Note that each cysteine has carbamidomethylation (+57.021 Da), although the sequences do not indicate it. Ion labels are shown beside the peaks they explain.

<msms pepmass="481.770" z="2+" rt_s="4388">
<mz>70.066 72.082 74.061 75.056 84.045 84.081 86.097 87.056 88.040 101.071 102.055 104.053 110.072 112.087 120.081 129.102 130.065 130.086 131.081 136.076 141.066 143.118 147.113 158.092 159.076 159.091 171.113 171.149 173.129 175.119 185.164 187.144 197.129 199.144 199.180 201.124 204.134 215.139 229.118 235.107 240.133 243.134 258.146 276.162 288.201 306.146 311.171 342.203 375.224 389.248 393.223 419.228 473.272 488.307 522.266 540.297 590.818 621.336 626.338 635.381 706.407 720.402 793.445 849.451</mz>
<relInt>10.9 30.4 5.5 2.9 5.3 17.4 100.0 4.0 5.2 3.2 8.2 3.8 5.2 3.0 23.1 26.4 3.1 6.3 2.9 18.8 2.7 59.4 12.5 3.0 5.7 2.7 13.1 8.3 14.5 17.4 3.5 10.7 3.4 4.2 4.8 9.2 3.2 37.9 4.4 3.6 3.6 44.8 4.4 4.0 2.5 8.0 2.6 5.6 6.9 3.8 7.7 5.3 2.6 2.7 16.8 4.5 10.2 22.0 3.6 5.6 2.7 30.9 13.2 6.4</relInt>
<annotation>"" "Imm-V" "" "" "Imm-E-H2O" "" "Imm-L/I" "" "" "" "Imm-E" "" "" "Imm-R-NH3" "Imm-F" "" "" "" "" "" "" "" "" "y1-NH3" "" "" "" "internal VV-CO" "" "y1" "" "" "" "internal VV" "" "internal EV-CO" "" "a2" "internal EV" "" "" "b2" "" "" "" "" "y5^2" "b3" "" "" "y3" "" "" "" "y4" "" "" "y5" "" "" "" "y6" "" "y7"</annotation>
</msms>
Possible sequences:
1. LEVVEAFR - 99%
Formula: C44H71N11O13
Cleavages seen: 6 of 7
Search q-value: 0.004
Measured neutral mass: 961.525 Da
Order not shown by the fragments: A6-F7

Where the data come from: Proteins were proteolysed with trypsin.